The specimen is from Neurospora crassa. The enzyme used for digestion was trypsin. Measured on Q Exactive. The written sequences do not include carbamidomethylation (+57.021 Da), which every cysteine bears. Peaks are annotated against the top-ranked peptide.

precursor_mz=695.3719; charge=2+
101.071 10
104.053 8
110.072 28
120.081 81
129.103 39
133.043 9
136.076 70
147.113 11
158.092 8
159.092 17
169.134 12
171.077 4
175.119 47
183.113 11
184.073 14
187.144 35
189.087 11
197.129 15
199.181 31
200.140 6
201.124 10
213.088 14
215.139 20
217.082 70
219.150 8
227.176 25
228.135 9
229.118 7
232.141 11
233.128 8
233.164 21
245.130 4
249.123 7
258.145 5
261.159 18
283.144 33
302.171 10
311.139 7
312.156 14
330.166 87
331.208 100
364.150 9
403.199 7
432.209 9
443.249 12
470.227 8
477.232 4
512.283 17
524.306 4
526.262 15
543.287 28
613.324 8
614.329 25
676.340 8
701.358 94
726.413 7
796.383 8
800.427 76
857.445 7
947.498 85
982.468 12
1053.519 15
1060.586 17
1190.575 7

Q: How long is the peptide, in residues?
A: Its length is 13 residues.

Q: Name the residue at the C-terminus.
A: R = arginine.

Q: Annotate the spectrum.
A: y1 +R (175.119) | y2 +G (232.141) | y3 +V (331.208) | y5 +PD (543.287) | y6 +A (614.329) | y7 +S (701.358) | y8 +V (800.427) | y9 +F (947.498) | y10 +L (1060.586) | b2 +TD (217.082) | b3 +L (330.166) | b4 +L (443.249) | y1-NH3 (158.092) | y5-NH3 (526.262) | b3-H2O (312.156) | a2 (189.087) | a3 (302.171) | int(LL-CO) (199.181) | int(DL-CO) (201.124) | int(PD) (213.088) | int(LL) (227.176) | int(DL) (229.118) | int(LF-CO) (233.164) | int(VSA) (258.145) | int(LF) (261.159) | immonium F (120.081)

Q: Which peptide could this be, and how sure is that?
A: TDLLFVSAPDVGR [99%]

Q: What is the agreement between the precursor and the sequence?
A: From the calculated m/z, 695.3723, an error of -0.5 ppm follows.

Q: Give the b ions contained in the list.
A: b2, b3 and b4.

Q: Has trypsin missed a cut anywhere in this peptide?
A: Missed sites: 0.

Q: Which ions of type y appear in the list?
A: y1, y2, y3, y5, y6, y7, y8, y9 and y10.